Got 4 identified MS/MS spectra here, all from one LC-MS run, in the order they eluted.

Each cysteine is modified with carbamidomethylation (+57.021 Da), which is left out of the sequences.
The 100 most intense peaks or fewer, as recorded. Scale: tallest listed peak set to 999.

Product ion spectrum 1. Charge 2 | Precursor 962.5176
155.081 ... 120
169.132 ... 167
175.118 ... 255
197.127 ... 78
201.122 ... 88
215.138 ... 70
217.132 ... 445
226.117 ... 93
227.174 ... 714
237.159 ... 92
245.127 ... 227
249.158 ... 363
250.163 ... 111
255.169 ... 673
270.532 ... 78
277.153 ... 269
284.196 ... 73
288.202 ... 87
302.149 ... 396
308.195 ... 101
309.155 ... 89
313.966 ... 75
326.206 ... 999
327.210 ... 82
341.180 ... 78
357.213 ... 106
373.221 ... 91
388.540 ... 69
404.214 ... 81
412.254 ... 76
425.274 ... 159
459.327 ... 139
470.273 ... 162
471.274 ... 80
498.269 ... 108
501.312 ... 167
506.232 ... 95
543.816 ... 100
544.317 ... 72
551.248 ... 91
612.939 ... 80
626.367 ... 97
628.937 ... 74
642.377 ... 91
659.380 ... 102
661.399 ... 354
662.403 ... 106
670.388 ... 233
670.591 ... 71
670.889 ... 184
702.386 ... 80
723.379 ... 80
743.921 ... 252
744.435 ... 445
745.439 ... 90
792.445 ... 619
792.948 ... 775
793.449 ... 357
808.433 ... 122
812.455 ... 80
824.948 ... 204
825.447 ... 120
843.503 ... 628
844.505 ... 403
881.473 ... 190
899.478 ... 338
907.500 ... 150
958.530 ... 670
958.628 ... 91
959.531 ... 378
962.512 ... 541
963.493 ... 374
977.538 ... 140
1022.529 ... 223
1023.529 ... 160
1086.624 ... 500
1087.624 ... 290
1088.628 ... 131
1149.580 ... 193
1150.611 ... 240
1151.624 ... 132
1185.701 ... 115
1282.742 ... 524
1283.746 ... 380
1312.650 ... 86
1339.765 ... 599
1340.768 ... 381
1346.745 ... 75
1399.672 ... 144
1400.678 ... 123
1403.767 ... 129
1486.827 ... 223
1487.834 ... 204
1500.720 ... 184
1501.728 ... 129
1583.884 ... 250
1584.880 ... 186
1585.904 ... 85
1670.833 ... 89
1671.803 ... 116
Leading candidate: YLPFGPVKDVM[Oxidation]PYLIR
Estimated probability: 0.90
Could also be: nothing close
Theoretical neutral mass: 1923.0328 Da | Error: -6.3 ppm | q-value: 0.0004 | Source protein: Proline dehydrogenase (Fjoh_2814, A5FG39) | Protein positions: 345-360 | Organism: Flavobacterium johnsoniae | Neutral mass: 1923.021 Da
Fragment matches:
mz,ion
175.118,y1
249.158,a2
250.163,a2 iso1
277.153,b2
288.202,y2
661.399,y5
662.403,y5 iso1
670.388,y12-CH4SO++
670.889,y12-CH4SO++ iso1
702.386,y12++
744.435,y6-CH4SO
745.439,y6-CH4SO iso1
808.433,y6
843.503,y7-CH4SO
844.505,y7-CH4SO iso1
907.500,y7
958.530,y8-CH4SO
959.531,y8-CH4SO iso1
962.512,prec++
1022.529,y8
1023.529,y8 iso1
1086.624,y9-CH4SO
1087.624,y9-CH4SO iso1
1088.628,y9-CH4SO iso2
1282.742,y11-CH4SO
1283.746,y11-CH4SO iso1
1339.765,y12-CH4SO
1340.768,y12-CH4SO iso1
1346.745,y11
1403.767,y12
1486.827,y13-CH4SO
1487.834,y13-CH4SO iso1
1583.884,y14-CH4SO
1584.880,y14-CH4SO iso1

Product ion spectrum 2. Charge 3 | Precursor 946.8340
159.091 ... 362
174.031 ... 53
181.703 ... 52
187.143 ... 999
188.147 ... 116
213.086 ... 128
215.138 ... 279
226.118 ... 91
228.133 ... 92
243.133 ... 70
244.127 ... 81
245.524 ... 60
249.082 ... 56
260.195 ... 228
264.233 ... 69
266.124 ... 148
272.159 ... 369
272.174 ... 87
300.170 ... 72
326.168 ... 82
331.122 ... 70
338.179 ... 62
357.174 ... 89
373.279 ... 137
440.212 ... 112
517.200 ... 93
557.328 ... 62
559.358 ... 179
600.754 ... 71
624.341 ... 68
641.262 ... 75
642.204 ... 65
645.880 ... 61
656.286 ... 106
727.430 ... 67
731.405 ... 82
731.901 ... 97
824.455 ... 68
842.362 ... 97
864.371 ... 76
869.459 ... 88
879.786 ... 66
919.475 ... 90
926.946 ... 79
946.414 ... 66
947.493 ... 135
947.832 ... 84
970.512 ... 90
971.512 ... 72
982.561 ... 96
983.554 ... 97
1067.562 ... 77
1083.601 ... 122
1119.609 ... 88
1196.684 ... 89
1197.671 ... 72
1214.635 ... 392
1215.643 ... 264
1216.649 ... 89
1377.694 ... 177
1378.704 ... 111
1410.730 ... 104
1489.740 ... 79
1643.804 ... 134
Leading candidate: TIGVDKLENILHQYPDINSEWLLK
Estimated probability: 0.90
Could also be: nothing close
Theoretical neutral mass: 2837.4963 Da | Error: -5.7 ppm | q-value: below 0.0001 | Source protein: Peptidase S24/S26A/S26B/S26C domain-containing protein (Fjoh_1827, A5FIW7) | Protein positions: 43-66 | Organism: Flavobacterium johnsoniae | Neutral mass: 2837.480 Da
Fragment matches:
mz,ion
159.091,immonium W
187.143,y3++
213.086,PD internal
215.138,b2
228.133,NI internal
243.133,LE internal
244.127,DK internal
260.195,y2
266.124,HQ internal
272.159,b3
272.174,WL-CO internal
300.170,WL internal
326.168,PDI internal
331.122,NSE internal
357.174,LEN internal
373.279,y3
440.212,PDIN internal
517.200,NSEW internal
559.358,y4
656.286,PDINSE internal
727.430,b7
731.405,b13++
731.901,b13++ iso1
970.512,b9
971.512,b9 iso1
1083.601,b10
1196.684,b11
1214.635,y10
1215.643,y10 iso1
1216.649,y10 iso2
1377.694,y11
1378.704,y11 iso1

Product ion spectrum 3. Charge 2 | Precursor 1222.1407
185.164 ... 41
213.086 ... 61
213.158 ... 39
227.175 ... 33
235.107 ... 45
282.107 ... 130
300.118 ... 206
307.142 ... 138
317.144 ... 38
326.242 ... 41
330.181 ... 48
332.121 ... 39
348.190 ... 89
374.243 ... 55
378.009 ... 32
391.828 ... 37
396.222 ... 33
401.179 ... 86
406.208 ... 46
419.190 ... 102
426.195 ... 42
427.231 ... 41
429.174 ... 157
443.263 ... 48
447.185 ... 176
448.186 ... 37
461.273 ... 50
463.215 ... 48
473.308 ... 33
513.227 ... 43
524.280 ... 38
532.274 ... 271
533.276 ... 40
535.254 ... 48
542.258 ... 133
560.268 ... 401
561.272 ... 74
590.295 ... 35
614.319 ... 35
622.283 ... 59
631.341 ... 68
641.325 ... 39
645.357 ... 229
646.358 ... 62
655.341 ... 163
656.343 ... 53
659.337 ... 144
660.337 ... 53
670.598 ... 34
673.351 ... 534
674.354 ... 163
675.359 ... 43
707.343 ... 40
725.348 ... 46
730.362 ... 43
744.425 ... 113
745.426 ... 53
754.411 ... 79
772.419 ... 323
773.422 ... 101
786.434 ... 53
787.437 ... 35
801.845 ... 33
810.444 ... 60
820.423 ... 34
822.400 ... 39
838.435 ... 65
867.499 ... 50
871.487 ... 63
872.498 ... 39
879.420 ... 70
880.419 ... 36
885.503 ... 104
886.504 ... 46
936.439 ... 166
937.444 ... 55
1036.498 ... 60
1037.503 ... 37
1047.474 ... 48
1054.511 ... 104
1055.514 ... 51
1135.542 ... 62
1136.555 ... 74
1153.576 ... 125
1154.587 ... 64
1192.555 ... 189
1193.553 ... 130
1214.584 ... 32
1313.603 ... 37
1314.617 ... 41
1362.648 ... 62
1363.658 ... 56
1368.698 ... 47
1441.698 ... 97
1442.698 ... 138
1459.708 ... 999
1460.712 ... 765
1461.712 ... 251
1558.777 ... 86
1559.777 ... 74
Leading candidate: IVPDSFLLVPGIGAQGGSLSEVCK
Estimated probability: 0.99
Could also be: nothing close
Theoretical neutral mass: 2442.2828 Da | Error: -6.5 ppm | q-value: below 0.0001 | Source protein: Orotidine 5'-phosphate decarboxylase (pyrF, A5FHG4) | Protein positions: 201-224 | Organism: Flavobacterium johnsoniae | Neutral mass: 2442.267 Da
Fragment matches:
mz,ion
185.164,a2
213.158,b2
282.107,PDS-H2O internal
300.118,PDS internal
307.142,y2
326.242,LLV internal
330.181,SFL-H2O internal
348.190,SFL internal
374.243,FLL internal
396.222,PGIGA internal
406.208,y3
447.185,PDSF internal
448.186,PDSF internal iso1
461.273,SFLL internal
463.215,DSFL internal
473.308,FLLV internal
524.280,PGIGAQ internal
535.254,y4
560.268,PDSFL internal
561.272,PDSFL internal iso1
622.283,y5
631.341,a6
641.325,b6-H2O
659.337,b6
660.337,b6 iso1
673.351,PDSFLL internal
674.354,PDSFLL internal iso1
675.359,PDSFLL internal iso2
730.362,y15++
744.425,a7
745.426,a7 iso1
754.411,b7-H2O
772.419,b7
773.422,b7 iso1
822.400,y7
867.499,b8-H2O
879.420,y8
880.419,y8 iso1
885.503,b8
886.504,b8 iso1
936.439,y9
937.444,y9 iso1
1047.474,y10-NH3
1135.542,y11
1136.555,y11 iso1
1192.555,y12
1193.553,y12 iso1
1362.648,y14
1363.658,y14 iso1
1441.698,y15-H2O
1442.698,y15-NH3
1459.708,y15
1460.712,y15 iso1
1461.712,y15 iso2
1558.777,y16
1559.777,y16 iso1

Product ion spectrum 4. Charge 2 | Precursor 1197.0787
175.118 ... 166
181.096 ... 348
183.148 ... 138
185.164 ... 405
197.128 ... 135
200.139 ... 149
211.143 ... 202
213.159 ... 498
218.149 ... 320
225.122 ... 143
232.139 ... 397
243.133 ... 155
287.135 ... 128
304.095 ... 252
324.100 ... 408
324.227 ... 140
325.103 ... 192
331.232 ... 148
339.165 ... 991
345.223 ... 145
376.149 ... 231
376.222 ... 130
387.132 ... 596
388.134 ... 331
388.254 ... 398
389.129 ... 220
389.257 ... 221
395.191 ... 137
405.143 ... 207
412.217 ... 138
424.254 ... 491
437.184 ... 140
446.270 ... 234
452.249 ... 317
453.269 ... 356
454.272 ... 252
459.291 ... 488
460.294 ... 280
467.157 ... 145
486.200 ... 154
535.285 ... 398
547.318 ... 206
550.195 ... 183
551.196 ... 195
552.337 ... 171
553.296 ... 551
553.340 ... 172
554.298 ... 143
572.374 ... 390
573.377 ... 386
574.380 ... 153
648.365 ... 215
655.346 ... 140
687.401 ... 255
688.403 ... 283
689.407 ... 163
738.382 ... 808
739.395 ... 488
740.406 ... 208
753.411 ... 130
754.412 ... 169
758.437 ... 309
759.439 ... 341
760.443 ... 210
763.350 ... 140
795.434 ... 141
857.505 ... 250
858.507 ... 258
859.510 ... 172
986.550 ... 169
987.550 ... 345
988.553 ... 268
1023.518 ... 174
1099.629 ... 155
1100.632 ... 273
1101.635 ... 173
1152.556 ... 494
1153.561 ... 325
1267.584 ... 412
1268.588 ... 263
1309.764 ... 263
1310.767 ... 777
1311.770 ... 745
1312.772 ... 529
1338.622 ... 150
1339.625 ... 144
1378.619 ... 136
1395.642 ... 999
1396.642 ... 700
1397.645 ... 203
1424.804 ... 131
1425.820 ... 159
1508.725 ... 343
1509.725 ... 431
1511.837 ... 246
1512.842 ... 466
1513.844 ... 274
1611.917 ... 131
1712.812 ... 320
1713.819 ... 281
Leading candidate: [Gln->pyro-Glu]-QLNITQGFLGADENNFTTTLGR
Estimated probability: 0.99
Could also be: nothing close
Theoretical neutral mass: 2392.1659 Da | Error: -9.6 ppm | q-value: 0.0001 | Source protein: Aspartokinase (Fjoh_0535, A5FMJ7) | Protein positions: 176-197 | Organism: Flavobacterium johnsoniae | Neutral mass: 2392.143 Da
Fragment matches:
mz,ion
175.118,y1
197.128,a2
225.122,b2
232.139,y2
287.135,TQG internal
339.165,b3
345.223,y3
424.254,a4
446.270,y4
452.249,b4
535.285,b5-H2O
547.318,y5
553.296,b5
554.298,b5 iso1
648.365,y6
738.382,b7
795.434,y7
1023.518,y9
1152.556,y10
1153.561,y10 iso1
1267.584,y11
1268.588,y11 iso1
1338.622,y12
1339.625,y12 iso1
1378.619,y13-NH3
1395.642,y13
1396.642,y13 iso1
1397.645,y13 iso2
1508.725,y14
1509.725,y14 iso1
1712.812,y16
1713.819,y16 iso1

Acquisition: Organism: Flavobacterium johnsoniae UW101. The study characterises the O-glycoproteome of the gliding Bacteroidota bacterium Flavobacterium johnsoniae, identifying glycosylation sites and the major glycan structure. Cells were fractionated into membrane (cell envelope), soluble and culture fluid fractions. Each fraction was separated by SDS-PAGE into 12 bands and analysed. Digestion was done with trypsin. MS used: Orbitrap Fusion Lumos.